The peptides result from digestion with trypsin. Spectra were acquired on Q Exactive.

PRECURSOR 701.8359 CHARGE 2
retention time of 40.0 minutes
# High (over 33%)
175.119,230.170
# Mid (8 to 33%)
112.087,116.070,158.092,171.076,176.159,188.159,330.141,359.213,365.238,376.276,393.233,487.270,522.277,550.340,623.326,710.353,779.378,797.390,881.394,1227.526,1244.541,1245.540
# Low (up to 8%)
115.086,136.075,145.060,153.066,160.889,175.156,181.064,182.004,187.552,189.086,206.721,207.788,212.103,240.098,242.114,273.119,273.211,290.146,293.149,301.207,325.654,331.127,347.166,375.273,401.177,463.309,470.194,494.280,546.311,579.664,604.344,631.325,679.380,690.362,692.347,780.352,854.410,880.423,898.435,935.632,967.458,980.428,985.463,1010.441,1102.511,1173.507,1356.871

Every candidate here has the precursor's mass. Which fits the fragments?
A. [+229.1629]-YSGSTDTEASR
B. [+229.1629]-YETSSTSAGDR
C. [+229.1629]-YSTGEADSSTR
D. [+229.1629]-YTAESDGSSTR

Answer: B
Matched b and y ions: 3 for A, 13 for B, 3 for C and 4 for D.

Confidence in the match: secure
Peak assignments:
112.09 → R-NH3 immonium
136.08 → Y immonium
158.09 → y1-NH3
171.08 → TS-H2O internal
175.12 → y1
189.09 → TS internal
230.17 → tag ion
273.12 → y2-NH3
290.15 → y2
330.14 → y3-NH3
331.13 → SAGD internal
347.17 → y3
365.24 → a1
393.23 → b1
401.18 → y4-NH3
494.28 → a2
522.28 → b2
623.33 → b3
692.35 → b4-H2O
710.35 → b4
779.38 → b5-H2O
780.35 → y8
797.39 → b5
880.42 → b6-H2O
881.39 → y9
898.44 → b6
967.46 → b7-H2O
985.46 → b7
1010.44 → y10